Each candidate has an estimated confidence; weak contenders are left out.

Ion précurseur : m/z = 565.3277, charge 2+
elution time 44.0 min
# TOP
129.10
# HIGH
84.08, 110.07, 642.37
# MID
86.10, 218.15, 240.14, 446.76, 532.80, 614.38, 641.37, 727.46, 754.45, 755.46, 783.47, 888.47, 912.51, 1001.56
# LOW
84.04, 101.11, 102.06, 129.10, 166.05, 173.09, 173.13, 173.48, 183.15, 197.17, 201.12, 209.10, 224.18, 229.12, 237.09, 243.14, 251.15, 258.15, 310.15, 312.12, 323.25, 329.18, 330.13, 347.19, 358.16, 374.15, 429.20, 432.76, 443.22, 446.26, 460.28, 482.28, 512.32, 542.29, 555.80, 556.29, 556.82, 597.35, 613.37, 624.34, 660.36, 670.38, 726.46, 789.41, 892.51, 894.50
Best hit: KLVEEALEKA, almost certain
Modified residues: none
Intensity explained: 37%
Protein match: Interferon-induced protein with tetratricopeptide repeats 2 (IFIT2, P09913)
Position in protein: 234-243
Neutral mass: 1128.641 Da
Residues whose order the peaks leave open: E5-A6, K9-A10
Fragment matches: 218.15 [y2] | 347.19 [y3] | 460.28 [y4] | 660.36 [y6] | 789.41 [y7] | 888.47 [y8] | 1001.56 [y9] | 670.38 [b6] | 783.47 [b7] | 912.51 [b8] | 201.12 [y2-NH3] | 329.18 [y3-H2O] | 224.18 [b2-H2O] | 323.25 [b3-H2O] | 894.50 [b8-H2O] | 101.11 [a1] | 556.82 [precursor-NH3^2+] | 312.12 [int(EEA-H2O)] | 330.13 [int(EEA)] | 358.16 [int(VEE)] | 429.20 [int(VEEA)] | 443.22 [int(EEAL)] | 84.04 [imm. E-H2O] | 84.08 [imm. K-NH3] | 86.10 [imm. L/I] | 102.06 [imm. E]
Likely interfering peptide: RLLEEIHAM[+15.9949] (2+, m/z 564.30): 166.05 [y1] | 237.09 [y2] | 374.15 [y3] | 512.32 [b4] | 641.37 [b5] | 754.45 [b6]

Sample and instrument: Source species: Homo sapiens. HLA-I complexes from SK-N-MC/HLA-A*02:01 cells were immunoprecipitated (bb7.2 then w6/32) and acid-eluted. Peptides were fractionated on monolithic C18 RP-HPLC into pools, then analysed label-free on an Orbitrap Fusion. No protease step here; the peptides were measured undigested. Tandem mass spectra were obtained on Orbitrap Fusion by means of HCD fragmentation.